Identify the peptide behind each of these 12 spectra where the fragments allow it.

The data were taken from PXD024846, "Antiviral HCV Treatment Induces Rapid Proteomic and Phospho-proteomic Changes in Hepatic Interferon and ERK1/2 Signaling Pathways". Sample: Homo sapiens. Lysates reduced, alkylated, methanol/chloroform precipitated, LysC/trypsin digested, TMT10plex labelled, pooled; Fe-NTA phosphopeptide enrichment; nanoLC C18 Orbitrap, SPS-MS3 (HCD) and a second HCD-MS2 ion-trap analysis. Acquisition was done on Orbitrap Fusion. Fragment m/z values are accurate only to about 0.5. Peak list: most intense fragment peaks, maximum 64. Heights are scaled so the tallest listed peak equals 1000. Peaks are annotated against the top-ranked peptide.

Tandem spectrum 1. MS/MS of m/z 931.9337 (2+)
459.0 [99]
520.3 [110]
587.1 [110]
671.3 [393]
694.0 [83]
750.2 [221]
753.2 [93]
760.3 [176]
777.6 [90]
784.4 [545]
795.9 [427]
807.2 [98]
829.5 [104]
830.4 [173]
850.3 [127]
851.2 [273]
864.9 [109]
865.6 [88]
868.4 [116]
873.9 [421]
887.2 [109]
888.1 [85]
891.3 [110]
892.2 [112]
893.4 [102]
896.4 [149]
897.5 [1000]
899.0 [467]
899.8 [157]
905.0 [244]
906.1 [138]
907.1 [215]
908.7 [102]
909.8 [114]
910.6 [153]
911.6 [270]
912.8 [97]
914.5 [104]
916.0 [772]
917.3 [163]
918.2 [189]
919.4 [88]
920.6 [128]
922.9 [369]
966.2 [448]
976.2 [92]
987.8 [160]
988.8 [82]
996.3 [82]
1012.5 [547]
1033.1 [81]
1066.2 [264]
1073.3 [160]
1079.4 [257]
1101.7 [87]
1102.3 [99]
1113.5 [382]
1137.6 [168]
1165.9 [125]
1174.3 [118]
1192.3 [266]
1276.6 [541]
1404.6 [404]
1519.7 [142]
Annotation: 459.0 y4, 587.1 y5 +Q, 750.2 y6 +Y, 851.2 y7 +T, 966.2 y8 +D, 1079.4 y9 +L, 1192.3 y10 +L, 671.3 b4, 784.4 b5 +L, 897.5 b6 +L, 1012.5 b7 +D, 1113.5 b8 +T, 1276.6 b9 +Y, 1404.6 b10 +Q, 1519.7 b11 +D, 753.2 y7-H3PO4, 922.9 p-H2O++
Sequences that fit:
* [+229.1629]-LDNVLLDTYQDAS[+79.9663]S	fairly high
* [+229.1629]-LDNVLLDTYQDASS[+79.9663]	very low
These differ only in where the modification sits.
Mods: a TMT 6/10/11-plex tag on the N-terminus and phosphorylation on S13 | Precursor error: -1.1 ppm | Share of listed intensity explained: 44% | Protein match: O-phosphoseryl-tRNA(Sec) selenium transferase (SEPSECS, Q9HD40) | Protein's organism: Homo sapiens | Neutral mass: 1861.853 Da

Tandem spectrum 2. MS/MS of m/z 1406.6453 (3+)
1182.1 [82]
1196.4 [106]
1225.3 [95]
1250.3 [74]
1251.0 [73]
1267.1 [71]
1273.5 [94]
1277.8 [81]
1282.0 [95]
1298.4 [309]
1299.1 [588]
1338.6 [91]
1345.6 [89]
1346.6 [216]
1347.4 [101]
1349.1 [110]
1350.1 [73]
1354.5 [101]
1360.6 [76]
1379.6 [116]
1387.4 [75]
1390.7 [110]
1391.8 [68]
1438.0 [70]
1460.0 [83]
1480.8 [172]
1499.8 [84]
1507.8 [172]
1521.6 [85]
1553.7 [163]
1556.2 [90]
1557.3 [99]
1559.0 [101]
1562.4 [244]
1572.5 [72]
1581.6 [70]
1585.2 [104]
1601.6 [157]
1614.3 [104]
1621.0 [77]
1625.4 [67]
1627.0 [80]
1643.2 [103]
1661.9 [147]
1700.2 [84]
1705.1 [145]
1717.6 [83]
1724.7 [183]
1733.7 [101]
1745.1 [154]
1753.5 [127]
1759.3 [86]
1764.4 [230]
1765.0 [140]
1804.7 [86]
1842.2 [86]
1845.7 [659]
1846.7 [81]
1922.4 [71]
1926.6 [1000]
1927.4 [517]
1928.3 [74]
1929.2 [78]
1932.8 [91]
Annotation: -
Sequences that fit: unassigned
Neutral mass: 4216.914 Da

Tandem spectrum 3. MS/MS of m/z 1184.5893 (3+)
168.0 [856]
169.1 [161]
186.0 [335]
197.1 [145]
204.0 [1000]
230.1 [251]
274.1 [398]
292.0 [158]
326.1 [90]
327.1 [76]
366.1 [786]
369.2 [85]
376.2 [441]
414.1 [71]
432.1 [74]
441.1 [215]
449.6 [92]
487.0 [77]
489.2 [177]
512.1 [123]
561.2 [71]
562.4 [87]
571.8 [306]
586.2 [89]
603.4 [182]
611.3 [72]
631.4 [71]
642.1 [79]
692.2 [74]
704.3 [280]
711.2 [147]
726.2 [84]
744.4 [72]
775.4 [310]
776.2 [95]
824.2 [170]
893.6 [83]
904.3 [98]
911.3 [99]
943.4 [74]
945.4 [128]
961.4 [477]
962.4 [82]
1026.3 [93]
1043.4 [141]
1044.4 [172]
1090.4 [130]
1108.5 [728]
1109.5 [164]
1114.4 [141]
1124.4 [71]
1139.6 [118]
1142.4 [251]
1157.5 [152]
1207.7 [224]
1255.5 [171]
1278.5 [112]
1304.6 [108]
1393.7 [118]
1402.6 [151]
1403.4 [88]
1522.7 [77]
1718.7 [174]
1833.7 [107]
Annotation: 376.2 y1 +K[+229.1629], 489.2 y2 +L, 603.4 y3 +N, 704.3 y4 +T, 775.4 y5 +A, 904.3 y6 +E, 961.4 y7 +G, 1108.5 y8 +F, 1207.7 y9 +V, 1278.5 y10 +A, 1393.7 y11 +D, 1522.7 y12 +E, 642.1 b4, 1043.4 b8, 1142.4 b9 +V, 571.8 b9++, 1255.5 b10 +L, 1402.6 b11 +F, 586.2 y3-NH3, 943.4 y7-H2O, 487.0 b3-H3PO4, 711.2 b5-H2O, 744.4 b6-H3PO4, 824.2 b6-H2O, 911.3 b7-H2O, 945.4 b8-H3PO4, 1026.3 b8-NH3, 1044.4 b9-H3PO4, 1157.5 b10-H3PO4, 1304.6 b11-H3PO4, 1114.4 a9, 1718.7 b14 or y14, 1833.7 b15 or y15, 776.2 y5 13C, 962.4 y7 13C, 1109.5 y8 13C, 1403.4 b11 13C
Sequences that fit:
* [+229.1629]-SS[+79.9663]TGSISNVLFSTQDPVEDAVFGEATNLK[+229.1629]	low
* [+229.1629]-S[+79.9663]STGSISNVLFSTQDPVEDAVFGEATNLK[+229.1629]	very low
* [+229.1629]-SST[+79.9663]GSISNVLFSTQDPVEDAVFGEATNLK[+229.1629]	very low
* [+229.1629]-SSTGS[+79.9663]ISNVLFSTQDPVEDAVFGEATNLK[+229.1629]	very low
These differ only in where the modification sits.
Protein match: DENN domain-containing protein 4C (DENND4C, Q5VZ89) | Protein's organism: Homo sapiens | Neutral mass: 3550.746 Da

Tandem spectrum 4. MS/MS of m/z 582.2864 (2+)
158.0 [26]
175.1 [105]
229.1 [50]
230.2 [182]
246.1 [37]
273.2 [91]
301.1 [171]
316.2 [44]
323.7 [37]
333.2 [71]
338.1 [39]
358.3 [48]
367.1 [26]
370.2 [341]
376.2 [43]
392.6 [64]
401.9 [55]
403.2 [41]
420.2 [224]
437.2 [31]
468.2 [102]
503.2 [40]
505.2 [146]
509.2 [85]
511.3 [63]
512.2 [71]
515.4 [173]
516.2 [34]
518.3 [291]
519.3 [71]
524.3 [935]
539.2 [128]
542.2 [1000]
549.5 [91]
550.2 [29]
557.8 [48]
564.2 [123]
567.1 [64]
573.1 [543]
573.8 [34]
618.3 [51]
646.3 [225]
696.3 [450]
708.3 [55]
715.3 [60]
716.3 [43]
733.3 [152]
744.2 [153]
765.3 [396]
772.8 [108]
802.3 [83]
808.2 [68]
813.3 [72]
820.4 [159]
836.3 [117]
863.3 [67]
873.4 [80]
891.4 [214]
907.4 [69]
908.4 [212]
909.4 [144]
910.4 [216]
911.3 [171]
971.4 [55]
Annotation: 175.1 y1 +R, 246.1 y2 +A, 333.2 y3 +S, 420.2 y4 +S, 696.3 y6 +YI, 863.3 y7 +S[+79.9663], 301.1 b1 +[+229.1629]-A, 468.2 b2 +S[+79.9663], 744.2 b4 +YI, 158.0 y1-NH3, 229.1 y2-NH3, 316.2 y3-NH3, 403.2 y4-NH3, 765.3 y7-H3PO4, 370.2 b2-H3PO4, 646.3 b4-H3PO4, 733.3 b5-H3PO4, 813.3 b5-H2O, 820.4 b6-H3PO4, 891.4 b7-H3PO4, 971.4 b7-H2O, 273.2 a1, 573.1 p-H2O++
Sequences that fit:
* [+229.1629]-AS[+79.9663]YISSAR	high
Mods: a TMT 6/10/11-plex tag on the N-terminus and phosphorylation on S2 | Precursor error: -0.3 ppm | Share of listed intensity explained: 41% | Protein match: Triokinase/FMN cyclase (TKFC, Q3LXA3) | Protein's organism: Homo sapiens | Neutral mass: 1162.558 Da

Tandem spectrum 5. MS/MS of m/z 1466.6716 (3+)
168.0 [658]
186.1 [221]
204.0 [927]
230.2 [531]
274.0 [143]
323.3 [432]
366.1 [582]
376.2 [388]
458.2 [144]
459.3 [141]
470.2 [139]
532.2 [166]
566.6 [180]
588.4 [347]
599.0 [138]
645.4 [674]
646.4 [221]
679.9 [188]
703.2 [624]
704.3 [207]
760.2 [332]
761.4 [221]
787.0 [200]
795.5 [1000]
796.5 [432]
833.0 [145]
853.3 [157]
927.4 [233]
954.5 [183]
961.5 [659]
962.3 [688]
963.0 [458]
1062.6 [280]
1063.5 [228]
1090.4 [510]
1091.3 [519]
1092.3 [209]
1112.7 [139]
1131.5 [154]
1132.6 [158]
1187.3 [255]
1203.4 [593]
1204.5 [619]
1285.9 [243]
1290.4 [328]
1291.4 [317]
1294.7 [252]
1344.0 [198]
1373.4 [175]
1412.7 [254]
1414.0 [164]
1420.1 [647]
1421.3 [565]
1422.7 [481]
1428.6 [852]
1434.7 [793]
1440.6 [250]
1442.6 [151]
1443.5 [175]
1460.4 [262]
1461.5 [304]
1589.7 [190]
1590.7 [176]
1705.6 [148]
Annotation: 376.2 y1 +K[+229.1629], 532.2 y2 +R, 645.4 y3 +L, 323.3 y3++, 1131.5 y7, 679.9 y9++ +NL, 1589.7 y11 +AC[+57.0215], 795.5 y11++, 1112.7 y17++, 1344.0 y21++, 230.2 b2++ +[+229.1629]-TQ, 703.2 b4 +ED, 1090.4 b7 +EEE, 1203.4 b8 +I, 1290.4 b9 +S, 1440.6 b24++, 1373.4 b10-H2O, 646.4 y3 13C, 704.3 b4 13C, 1291.4 b9 13C, 1590.7 y11 13C
Sequences that fit:
* [+229.1629]-TQEDEEEISTS[+79.9663]PGVSEFVSDAFDAC[+57.0215]NLNQEDLRK[+229.1629]	low
* [+229.1629]-TQEDEEEISTSPGVS[+79.9663]EFVSDAFDAC[+57.0215]NLNQEDLRK[+229.1629]	very low
* [+229.1629]-TQEDEEEIST[+79.9663]SPGVSEFVSDAFDAC[+57.0215]NLNQEDLRK[+229.1629]	very low
These differ only in where the modification sits.
Protein match: Synapse-associated protein 1 (SYAP1, Q96A49) | Protein's organism: Homo sapiens | Neutral mass: 4396.993 Da

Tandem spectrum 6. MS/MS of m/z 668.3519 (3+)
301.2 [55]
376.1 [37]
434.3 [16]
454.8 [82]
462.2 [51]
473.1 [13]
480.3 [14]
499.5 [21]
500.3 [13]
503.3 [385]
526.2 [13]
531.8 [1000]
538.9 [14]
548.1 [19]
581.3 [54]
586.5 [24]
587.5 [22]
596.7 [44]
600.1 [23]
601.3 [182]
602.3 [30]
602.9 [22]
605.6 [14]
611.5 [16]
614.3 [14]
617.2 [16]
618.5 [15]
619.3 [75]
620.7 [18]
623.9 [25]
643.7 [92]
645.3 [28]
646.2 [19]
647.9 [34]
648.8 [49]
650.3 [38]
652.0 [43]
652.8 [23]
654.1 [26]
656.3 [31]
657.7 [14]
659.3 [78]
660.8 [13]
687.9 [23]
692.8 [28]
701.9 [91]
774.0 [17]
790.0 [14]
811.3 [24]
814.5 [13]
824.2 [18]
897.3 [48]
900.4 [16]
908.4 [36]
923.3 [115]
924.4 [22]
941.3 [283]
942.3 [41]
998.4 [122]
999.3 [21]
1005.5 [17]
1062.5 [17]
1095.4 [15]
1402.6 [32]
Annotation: 376.1 y1 +K[+229.1629], 601.3 y3 +PQ, 301.2 y3++, 811.3 y5 +PL, 908.4 y6 +P, 454.8 y6++, 503.3 y7++ +P, 1062.5 y8 +G, 531.8 y8++, 581.3 y9++ +V, 941.3 b6, 998.4 b7 +G, 1095.4 b8 +P, 645.3 b10++ +PP, 1402.6 b11 +L, 701.9 b11++, 923.3 b6-H2O, 900.4 b7-H3PO4, 692.8 b11-H2O++, 602.3 y3 13C, 924.4 b6-H2O 13C, 942.3 b6 13C, 999.3 b7 13C
Sequences that fit:
* [+229.1629]-C[+57.0215]SS[+79.9663]PTVGPPPLPQK[+229.1629]	medium
* [+229.1629]-C[+57.0215]S[+79.9663]SPTVGPPPLPQK[+229.1629]	very low
These differ only in where the modification sits.
Protein match: Liprin-beta-2 (PPFIBP2, Q8ND30) | Protein's organism: Homo sapiens | Neutral mass: 2002.034 Da

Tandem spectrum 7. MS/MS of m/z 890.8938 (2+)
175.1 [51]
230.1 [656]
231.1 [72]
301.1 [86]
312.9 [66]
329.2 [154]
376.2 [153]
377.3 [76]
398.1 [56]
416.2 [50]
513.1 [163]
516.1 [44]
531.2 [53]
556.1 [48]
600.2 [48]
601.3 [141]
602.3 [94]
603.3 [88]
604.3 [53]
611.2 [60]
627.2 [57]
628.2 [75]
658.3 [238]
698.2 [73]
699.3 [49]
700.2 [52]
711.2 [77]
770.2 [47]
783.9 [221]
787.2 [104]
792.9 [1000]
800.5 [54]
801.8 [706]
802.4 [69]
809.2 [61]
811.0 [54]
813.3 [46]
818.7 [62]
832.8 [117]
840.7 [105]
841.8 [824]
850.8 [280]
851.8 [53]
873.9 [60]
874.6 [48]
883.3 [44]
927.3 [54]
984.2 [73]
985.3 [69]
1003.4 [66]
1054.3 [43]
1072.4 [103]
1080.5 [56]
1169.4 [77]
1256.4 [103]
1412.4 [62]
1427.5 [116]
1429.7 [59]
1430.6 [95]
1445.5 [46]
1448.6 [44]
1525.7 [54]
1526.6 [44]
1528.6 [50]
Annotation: 376.2 y1 +K[+229.1629], 601.3 y3 +PQ, 658.3 y4 +G, 787.2 y5 +E, 1003.4 y7 +ES, 329.2 b1 +[+229.1629]-V, 611.2 b3 +S[+79.9663]D, 1072.4 y8-H3PO4, 398.1 b2-H3PO4, 513.1 b3-H3PO4, 809.2 b5-H3PO4, 301.1 a1, 841.8 p-H3PO4++
Sequences that fit:
* [+229.1629]-VS[+79.9663]DS[+79.9663]ESEGPQK[+229.1629]	low
* [+229.1629]-VS[+79.9663]DSES[+79.9663]EGPQK[+229.1629]	very low
* [+229.1629]-VSDS[+79.9663]ES[+79.9663]EGPQK[+229.1629]	very low
These differ only in where the modification sits.
Protein match: Protein IWS1 homolog (IWS1, Q96ST2) | Protein's organism: Homo sapiens | Neutral mass: 1779.773 Da

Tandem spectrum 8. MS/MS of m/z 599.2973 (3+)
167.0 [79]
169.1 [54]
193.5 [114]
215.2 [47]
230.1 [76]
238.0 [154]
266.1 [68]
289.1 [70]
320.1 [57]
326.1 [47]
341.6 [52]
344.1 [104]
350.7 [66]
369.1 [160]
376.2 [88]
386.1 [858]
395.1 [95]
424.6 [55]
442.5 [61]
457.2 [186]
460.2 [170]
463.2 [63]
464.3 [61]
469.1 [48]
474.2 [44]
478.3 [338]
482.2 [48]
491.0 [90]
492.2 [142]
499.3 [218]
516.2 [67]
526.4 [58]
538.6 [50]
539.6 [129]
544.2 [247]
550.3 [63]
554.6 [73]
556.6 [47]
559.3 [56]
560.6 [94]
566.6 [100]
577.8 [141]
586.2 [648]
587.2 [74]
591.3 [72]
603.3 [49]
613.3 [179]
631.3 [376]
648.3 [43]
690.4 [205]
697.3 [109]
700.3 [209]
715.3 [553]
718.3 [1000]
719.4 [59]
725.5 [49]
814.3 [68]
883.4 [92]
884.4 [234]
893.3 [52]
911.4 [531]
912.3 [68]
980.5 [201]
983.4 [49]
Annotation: 289.1 y3 +GGR, 386.1 y4 +P, 193.5 y4++, 499.3 y5 +L, 586.2 y6 +S, 715.3 y7 +E, 814.3 y8 +V, 539.6 y10++ +PS[+79.9663], 344.1 b1 +[+229.1629]-N, 457.2 b2 +I, 544.2 b3 +S, 631.3 b4 +S, 718.3 b5 +S, 369.1 y4-NH3, 883.4 y9-H3PO4, 980.5 y10-H3PO4, 577.8 y12-H3PO4++, 613.3 b4-H2O, 700.3 b5-H2O, 884.4 b7-H3PO4, 983.4 b8-H3PO4, 516.2 a3, 603.3 a4, 690.4 a5, 491.0 y9++ or y10-H3PO4++, 492.2 b8-H3PO4++ or b7++, 566.6 p-H3PO4+++, 587.2 y6 13C, 719.4 b5 13C
Sequences that fit:
* [+229.1629]-NISSSPS[+79.9663]VESLPGGR	low
* [+229.1629]-NISSS[+79.9663]PSVESLPGGR	low
These differ only in where the modification sits.
Protein match: TBC1 domain family member 5 (TBC1D5, Q92609) | Protein's organism: Homo sapiens | Neutral mass: 1794.870 Da

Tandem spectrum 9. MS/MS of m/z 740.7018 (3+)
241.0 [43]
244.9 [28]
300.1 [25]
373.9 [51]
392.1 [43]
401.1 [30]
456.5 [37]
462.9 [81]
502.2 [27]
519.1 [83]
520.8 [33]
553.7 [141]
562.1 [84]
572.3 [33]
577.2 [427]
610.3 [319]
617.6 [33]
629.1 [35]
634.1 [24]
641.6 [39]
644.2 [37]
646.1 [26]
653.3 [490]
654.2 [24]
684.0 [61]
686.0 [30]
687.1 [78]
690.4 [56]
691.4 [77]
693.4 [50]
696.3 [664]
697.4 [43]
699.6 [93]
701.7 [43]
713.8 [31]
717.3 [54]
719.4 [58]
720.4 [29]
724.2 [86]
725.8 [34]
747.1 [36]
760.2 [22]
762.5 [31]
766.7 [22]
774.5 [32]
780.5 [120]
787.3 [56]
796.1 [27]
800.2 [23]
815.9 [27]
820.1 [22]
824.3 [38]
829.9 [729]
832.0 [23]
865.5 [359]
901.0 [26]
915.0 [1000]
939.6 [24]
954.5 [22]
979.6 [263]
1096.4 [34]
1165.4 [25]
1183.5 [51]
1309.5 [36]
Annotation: 562.1 y3 +SVK[+229.1629], 519.1 y6++ +MT[+79.9663]Y, 1096.4 b7, 1183.5 b8 +S, 829.9 b11++ +MT[+79.9663]Y, 939.6 y6-H3PO4, 553.7 y7-H2O++, 865.5 y13-H3PO4++, 699.6 b10-H3PO4++, 824.3 b12-H3PO4++
Sequences that fit:
* [+229.1629]-YC[+57.0215]YPLIGSMT[+79.9663]YSVK[+229.1629]	fairly high
* [+229.1629]-YC[+57.0215]YPLIGS[+79.9663]MTYSVK[+229.1629]	very low
These differ only in where the modification sits.
Mods: a TMT 6/10/11-plex tag on the N-terminus, carbamidomethylation on C2, phosphorylation on T10 and a TMT 6/10/11-plex tag on K14 | Precursor error: +1.0 ppm | Share of listed intensity explained: 24% | Protein match: NXPE family member 4 (NXPE4, Q6UWF7) | Protein's organism: Homo sapiens | Neutral mass: 2219.084 Da

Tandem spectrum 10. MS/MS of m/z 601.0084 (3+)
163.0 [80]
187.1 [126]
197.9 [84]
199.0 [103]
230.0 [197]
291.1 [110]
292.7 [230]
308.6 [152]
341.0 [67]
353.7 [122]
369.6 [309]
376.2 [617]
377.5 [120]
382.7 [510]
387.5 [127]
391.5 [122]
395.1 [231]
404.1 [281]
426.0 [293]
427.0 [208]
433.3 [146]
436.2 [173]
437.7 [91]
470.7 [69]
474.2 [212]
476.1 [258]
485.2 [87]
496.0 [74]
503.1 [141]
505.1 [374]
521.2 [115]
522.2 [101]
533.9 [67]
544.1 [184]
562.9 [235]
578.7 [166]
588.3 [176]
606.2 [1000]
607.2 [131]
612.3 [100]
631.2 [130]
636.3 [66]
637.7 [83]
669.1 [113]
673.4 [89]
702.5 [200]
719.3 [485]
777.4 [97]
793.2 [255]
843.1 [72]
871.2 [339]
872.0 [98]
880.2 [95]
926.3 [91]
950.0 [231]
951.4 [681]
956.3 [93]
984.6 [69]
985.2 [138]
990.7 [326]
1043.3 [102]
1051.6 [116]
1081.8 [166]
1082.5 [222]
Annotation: 376.2 y1 +K[+229.1629], 505.1 y2 +E, 606.2 y3 +T, 719.3 y4 +L, 990.7 y7 +SAL, 496.0 y7++, 485.2 b7++, 1082.5 b8 +L, 588.3 y3-H2O, 612.3 b4-H3PO4, 951.4 b7-H2O, 436.2 b7-H3PO4++, 984.6 b8-H3PO4, 607.2 y3 13C
Sequences that fit:
* [+229.1629]-SIS[+79.9663]ITSALLTEK[+229.1629]	low
* [+229.1629]-S[+79.9663]ISITSALLTEK[+229.1629]	very low
* [+229.1629]-SISIT[+79.9663]SALLTEK[+229.1629]	very low
These differ only in where the modification sits.
Protein match: CAP-Gly domain-containing linker protein 1 (CLIP1, P30622) | Protein's organism: Homo sapiens | Neutral mass: 1800.003 Da

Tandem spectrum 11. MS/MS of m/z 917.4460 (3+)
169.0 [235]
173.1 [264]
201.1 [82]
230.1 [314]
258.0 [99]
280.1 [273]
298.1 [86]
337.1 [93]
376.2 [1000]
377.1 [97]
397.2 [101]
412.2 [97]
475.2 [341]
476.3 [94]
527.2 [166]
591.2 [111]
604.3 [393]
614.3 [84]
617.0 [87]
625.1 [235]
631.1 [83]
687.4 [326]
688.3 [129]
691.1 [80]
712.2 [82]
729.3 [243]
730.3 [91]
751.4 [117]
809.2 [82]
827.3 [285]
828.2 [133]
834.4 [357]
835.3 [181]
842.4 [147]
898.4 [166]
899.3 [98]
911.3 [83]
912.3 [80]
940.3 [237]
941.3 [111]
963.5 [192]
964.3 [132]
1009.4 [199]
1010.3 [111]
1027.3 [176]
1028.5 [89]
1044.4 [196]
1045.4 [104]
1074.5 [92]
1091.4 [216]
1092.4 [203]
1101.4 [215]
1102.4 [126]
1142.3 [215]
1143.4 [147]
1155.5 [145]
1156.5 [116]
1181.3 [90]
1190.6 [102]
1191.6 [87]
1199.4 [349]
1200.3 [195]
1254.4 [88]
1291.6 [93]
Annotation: 376.2 y1 +K[+229.1629], 475.2 y2 +V, 604.3 y3 +E, 751.4 y4 +M[+15.9949], 898.4 y5 +F, 1155.5 y7 +QE, 1254.4 y8 +V, 397.2 b1 +[+229.1629]-S[+79.9663], 625.1 b3 +LD, 712.2 b4 +S, 827.3 b5 +D, 940.3 b6 +L, 1142.3 b8 +SD, 1199.4 b9 +G, 412.2 b2-H3PO4, 527.2 b3-H3PO4, 614.3 b4-H3PO4, 729.3 b5-H3PO4, 809.2 b5-H2O, 842.4 b6-H3PO4, 1044.4 b8-H3PO4, 1101.4 b9-H3PO4, 1181.3 b9-H2O, 1009.4 y6-H2O or b7-H2O, 1027.3 b7 or y6, 911.3 p-H2O+++, 377.1 y1 13C, 476.3 y2 13C, 730.3 b5-H3PO4 13C, 828.2 b5 13C, 899.3 y5 13C, 941.3 b6 13C, 1045.4 b8-H3PO4 13C, 1102.4 b9-H3PO4 13C, 1143.4 b8 13C, 1156.5 y7 13C, 1200.3 b9 13C
Sequences that fit:
* [+229.1629]-S[+79.9663]LDSDLSDGPVTVQEFM[+15.9949]EVK[+229.1629]	high
Mods: a TMT 6/10/11-plex tag on the N-terminus, phosphorylation on S1, oxidation on M17 and a TMT 6/10/11-plex tag on K20 | Precursor error: -0.5 ppm | Share of listed intensity explained: 62% | Protein match: ARF GTPase-activating protein GIT2 (GIT2, Q14161) | Protein's organism: Homo sapiens | Neutral mass: 2749.316 Da

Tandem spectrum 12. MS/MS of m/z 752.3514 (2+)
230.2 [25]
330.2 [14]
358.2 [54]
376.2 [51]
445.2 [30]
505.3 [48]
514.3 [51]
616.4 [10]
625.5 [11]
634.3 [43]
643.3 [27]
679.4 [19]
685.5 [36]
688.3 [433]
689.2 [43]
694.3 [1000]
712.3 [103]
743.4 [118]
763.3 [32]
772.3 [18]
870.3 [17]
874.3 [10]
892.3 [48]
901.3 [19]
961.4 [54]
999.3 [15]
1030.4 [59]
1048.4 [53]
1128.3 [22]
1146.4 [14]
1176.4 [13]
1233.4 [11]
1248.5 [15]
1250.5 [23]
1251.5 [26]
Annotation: 376.2 y1 +K[+229.1629], 505.3 y2 +E, 634.3 y3 +E, 763.3 y4 +E, 892.3 y5 +E, 445.2 b2 +[+229.1629]-QS, 870.3 b5 +S[+79.9663]EE, 1128.3 b7 +EE, 961.4 y6-H3PO4, 1048.4 y7-H3PO4, 514.3 b3-H3PO4, 643.3 b4-H3PO4, 772.3 b5-H3PO4, 901.3 b6-H3PO4, 1030.4 b7-H3PO4, 330.2 a1, 743.4 p-H2O++
Sequences that fit:
* [+229.1629]-QSS[+79.9663]EEEEK[+229.1629]	fairly high
Mods: a TMT 6/10/11-plex tag on the N-terminus, phosphorylation on S3 and a TMT 6/10/11-plex tag on K8 | Precursor error: -1.6 ppm | Share of listed intensity explained: 27% | Protein match: Zinc transporter SLC39A7 (SLC39A7, Q92504) | Protein's organism: Homo sapiens | Neutral mass: 1502.688 Da